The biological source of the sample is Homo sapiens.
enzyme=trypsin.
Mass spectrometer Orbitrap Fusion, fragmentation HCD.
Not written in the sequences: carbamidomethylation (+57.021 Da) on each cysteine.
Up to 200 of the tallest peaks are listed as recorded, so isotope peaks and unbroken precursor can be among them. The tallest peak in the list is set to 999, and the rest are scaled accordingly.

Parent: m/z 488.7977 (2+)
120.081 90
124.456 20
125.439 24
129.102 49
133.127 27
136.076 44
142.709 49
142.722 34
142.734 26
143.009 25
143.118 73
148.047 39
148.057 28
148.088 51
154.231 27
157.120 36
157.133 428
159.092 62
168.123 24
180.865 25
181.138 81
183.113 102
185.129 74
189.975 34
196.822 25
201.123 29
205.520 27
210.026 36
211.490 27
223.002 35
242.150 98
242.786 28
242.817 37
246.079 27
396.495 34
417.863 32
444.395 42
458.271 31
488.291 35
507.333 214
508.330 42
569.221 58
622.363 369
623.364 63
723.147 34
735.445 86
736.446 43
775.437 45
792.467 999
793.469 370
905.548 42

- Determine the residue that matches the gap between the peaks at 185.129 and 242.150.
  A difference of 57.021 is observed; it matches glycine (G), residue mass 57.021.

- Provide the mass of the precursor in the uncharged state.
  (m/z − 1.00728) × 2 = 975.581 Da.

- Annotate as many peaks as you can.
  y1 181.138, y4 507.333, y5 622.363, y6 735.445, y7 792.467, y8 905.548, b2 185.129, b3 242.150, y7-NH3 775.437, a2 157.133, y5 13C 623.364, y6 13C 736.446, y7 13C 793.469

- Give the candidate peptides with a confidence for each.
  ALGIDNVLR(+6) (99%)

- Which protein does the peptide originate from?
  Probable ATP-dependent RNA helicase DHX35 (DHX35, Q9H5Z1), residues 436 to 444.

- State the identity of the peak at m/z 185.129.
  Peak at m/z 185.129, assigned b2: the first 2 residues (AL), charge 1+.